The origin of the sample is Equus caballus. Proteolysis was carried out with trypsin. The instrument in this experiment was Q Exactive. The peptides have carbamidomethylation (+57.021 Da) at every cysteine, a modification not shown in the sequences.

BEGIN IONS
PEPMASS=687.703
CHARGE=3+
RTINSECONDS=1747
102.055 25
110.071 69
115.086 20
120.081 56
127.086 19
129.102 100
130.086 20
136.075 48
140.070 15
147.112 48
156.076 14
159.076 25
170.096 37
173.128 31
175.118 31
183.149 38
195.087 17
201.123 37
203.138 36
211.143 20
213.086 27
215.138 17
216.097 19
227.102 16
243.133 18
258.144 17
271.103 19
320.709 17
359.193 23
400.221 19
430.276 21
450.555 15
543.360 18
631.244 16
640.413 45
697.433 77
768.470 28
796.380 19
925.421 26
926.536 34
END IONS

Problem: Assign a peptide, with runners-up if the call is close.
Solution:
1) ISLSHEEEPLGTAGPLALAR (99%)

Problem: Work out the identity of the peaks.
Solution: [(102.055, "imm. E"), (110.071, "imm. H"), (173.128, "a2"), (175.118, "y1"), (201.123, "b2"), (320.709, "y6²⁺"), (430.276, "y4"), (543.360, "y5"), (640.413, "y6"), (697.433, "y7"), (768.470, "y8"), (796.380, "b7"), (925.421, "b8"), (926.536, "y10")]